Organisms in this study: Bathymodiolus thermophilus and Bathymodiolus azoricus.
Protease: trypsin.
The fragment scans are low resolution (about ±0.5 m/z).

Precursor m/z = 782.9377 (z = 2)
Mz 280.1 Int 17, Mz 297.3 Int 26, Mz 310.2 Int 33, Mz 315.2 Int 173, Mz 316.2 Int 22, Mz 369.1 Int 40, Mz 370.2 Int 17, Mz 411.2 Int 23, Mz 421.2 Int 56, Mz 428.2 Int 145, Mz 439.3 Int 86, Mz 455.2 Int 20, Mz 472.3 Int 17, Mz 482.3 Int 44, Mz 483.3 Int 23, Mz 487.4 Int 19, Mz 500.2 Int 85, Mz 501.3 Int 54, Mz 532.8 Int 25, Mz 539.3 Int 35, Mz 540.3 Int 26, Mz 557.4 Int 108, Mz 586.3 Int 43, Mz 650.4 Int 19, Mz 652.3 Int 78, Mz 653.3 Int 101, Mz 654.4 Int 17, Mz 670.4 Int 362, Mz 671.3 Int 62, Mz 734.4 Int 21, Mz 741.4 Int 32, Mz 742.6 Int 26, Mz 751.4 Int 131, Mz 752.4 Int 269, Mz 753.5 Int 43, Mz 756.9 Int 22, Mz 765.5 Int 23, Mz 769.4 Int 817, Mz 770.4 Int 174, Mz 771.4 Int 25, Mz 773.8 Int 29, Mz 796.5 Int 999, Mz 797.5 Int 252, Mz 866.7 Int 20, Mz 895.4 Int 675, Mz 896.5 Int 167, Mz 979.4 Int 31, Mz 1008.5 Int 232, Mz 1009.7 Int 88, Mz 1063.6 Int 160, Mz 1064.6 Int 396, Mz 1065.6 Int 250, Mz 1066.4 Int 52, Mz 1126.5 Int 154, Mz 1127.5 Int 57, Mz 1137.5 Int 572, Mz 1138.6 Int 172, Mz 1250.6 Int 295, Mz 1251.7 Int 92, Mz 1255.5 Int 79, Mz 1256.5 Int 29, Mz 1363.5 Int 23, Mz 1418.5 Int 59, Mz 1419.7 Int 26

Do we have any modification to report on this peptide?
No, nothing to report.

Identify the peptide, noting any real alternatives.
NSLIELVPLFEYK
Estimated confidence: 0.99

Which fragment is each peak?
796.5 -> y6+, 769.4 -> b7+, 895.4 -> y7+, 1137.5 -> y9+, 670.4 -> b6+, 1250.6 -> y10+, 752.4 -> b7-NH3+, 797.5 -> y6+ 13C, 1008.5 -> y8+, 770.4 -> b7+ 13C, 315.2 -> b3+, 1138.6 -> y9+ 13C, 896.5 -> y7+ 13C, 1126.5 -> b10+, 428.2 -> b4+, 751.4 -> b7-H2O+, 557.4 -> b5+, 653.3 -> b6-NH3+, 1251.7 -> y10+ 13C, 1009.7 -> y8+ 13C, 439.3 -> y3+, 1255.5 -> b11+, 652.3 -> b6-H2O+, 671.3 -> b6+ 13C, 1127.5 -> b10+ 13C, 421.2 -> y3-H2O+, 586.3 -> y4+, 753.5 -> b7-NH3+ 13C, 539.3 -> b5-H2O+, 310.2 -> y2+, 741.4 -> a7+, 979.4 -> b9+, 773.8 -> parent-H2O++, 1256.5 -> b11+ 13C, 297.3 -> b3-H2O+, 1363.5 -> y11+, 411.2 -> b4-NH3+, 866.7 -> b8+, 654.4 -> b6-NH3+ 13C